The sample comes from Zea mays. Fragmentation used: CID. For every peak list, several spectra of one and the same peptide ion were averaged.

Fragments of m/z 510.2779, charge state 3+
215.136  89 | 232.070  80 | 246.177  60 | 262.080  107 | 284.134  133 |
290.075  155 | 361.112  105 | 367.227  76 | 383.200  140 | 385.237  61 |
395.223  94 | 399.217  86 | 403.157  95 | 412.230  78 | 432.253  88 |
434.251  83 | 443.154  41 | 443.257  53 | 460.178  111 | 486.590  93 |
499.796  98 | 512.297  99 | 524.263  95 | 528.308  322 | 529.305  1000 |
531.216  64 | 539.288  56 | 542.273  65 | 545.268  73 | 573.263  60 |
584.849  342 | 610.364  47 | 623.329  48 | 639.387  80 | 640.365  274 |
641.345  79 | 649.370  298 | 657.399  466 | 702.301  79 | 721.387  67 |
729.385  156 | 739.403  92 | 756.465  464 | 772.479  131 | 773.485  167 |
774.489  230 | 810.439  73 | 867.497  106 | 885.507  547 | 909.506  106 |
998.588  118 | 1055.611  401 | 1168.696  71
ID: AC[+57.0215]ELGLEVKPWVK [firm]
Modifications: carbamidomethylation on C2 | Formula: C70H113N17O19S | Monoisotopic mass: 1527.8119 Da | Share of listed intensity explained: 72% | Residues the ladder does not order: V12-K13
Peak assignments: 232.070 -> b2, 246.177 -> y2, 262.080 -> internal C[+57.0215]E-CO, 284.134 -> internal PW, 290.075 -> internal C[+57.0215]E, 361.112 -> b3, 383.200 -> internal PWV, 399.217 -> internal GLEV, 403.157 -> internal C[+57.0215]EL, 412.230 -> internal KPW, 432.253 -> y3, 434.251 -> y7-H2O++, 443.257 -> y7++, 460.178 -> internal C[+57.0215]ELG, 486.590 -> y12+++, 499.796 -> y8++, 528.308 -> y9++, 529.305 -> y4, 531.216 -> b5, 584.849 -> y10++, 649.370 -> y11++, 657.399 -> y5, 729.385 -> y12++, 756.465 -> y6, 867.497 -> y7-H2O, 885.507 -> y7, 998.588 -> y8, 1055.611 -> y9, 1168.696 -> y10